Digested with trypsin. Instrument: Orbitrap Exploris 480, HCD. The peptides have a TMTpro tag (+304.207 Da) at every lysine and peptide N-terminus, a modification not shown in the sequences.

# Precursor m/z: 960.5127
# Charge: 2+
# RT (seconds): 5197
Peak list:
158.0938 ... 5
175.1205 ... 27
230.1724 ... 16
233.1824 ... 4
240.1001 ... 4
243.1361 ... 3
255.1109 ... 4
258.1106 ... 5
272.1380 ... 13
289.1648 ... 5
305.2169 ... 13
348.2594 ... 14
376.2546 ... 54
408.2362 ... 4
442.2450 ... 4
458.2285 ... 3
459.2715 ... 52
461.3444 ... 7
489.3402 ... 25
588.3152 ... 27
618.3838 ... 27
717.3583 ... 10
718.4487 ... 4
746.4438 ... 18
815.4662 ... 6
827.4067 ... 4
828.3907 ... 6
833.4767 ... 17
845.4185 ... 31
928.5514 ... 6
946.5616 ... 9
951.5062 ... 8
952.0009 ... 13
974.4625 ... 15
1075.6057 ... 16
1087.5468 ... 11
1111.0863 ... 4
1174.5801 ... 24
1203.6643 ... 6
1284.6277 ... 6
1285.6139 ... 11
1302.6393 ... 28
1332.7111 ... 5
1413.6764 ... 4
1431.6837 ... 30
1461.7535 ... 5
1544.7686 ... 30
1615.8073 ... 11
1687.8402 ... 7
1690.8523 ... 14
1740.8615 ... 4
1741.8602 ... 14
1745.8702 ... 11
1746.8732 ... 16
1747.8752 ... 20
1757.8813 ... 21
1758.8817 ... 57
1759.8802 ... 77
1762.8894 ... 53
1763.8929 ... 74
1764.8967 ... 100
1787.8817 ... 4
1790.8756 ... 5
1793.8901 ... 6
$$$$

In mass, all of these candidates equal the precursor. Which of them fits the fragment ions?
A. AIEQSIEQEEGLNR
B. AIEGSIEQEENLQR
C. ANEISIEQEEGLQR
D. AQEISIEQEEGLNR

Choice A, AIEQSIEQEEGLNR. The counts of b and y ions that match are 22 for A, 8 for B, 4 for C and 19 for D.

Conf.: 0.99
Assignments:
y1-NH3 158.0938
y1 175.1205
internal-EQ-H2O 240.1001
internal-IE 243.1361
internal-EQ 258.1106
y2-NH3 272.1380
y2 289.1648
tag ion 305.2169
a1 348.2594
b1 376.2546
y4-NH3 442.2450
internal-IEQS 458.2285
y4 459.2715
a2 461.3444
b2 489.3402
y5 588.3152
b3 618.3838
y6 717.3583
a4 718.4487
b4 746.4438
b5-H2O 815.4662
y7-H2O 827.4067
y7-NH3 828.3907
b5 833.4767
y7 845.4185
b6-H2O 928.5514
b6 946.5616
p-H2O²⁺ 951.5062
p-NH3²⁺ 952.0009
y8 974.4625
b7 1075.6057
y9 1087.5468
y10 1174.5801
b8 1203.6643
y11-H2O 1284.6277
y11-NH3 1285.6139
y11 1302.6393
b9 1332.7111
y12-H2O 1413.6764
y12 1431.6837
b10 1461.7535
y13 1544.7686